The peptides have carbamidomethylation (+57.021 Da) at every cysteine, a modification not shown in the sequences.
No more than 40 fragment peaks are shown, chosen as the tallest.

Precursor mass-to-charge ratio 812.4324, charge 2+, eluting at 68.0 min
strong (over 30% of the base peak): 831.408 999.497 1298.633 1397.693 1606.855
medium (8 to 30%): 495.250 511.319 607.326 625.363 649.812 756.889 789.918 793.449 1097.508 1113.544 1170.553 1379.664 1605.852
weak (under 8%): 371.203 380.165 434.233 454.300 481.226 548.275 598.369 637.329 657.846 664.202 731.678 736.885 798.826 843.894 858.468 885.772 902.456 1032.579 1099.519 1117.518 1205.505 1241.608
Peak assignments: {"y3": 434.23, "y4": 548.28, "y6": 831.41, "y7": 902.46, "y8": 999.50, "y9": 1113.54, "y10": 1170.55, "y11": 1241.61, "y12": 1298.63, "y12^2+": 649.81, "y13": 1397.69, "b5": 454.30, "b6": 511.32, "b7": 625.36, "b9": 793.45, "y13-18": 1379.66}
Proposed sequence: IIVGAGNPAPWNTWK (0.99)
Mods: none | Chemical formula: C77H114N20O19 | Theoretical neutral mass: 1622.8569 Da | Explained intensity: 67% | Bond coverage: 10 of 14 | Residues the ladder does not order: P10-W11, T13-K15

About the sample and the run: Proteins were digested with trypsin. Spectra from timsTOF Pro.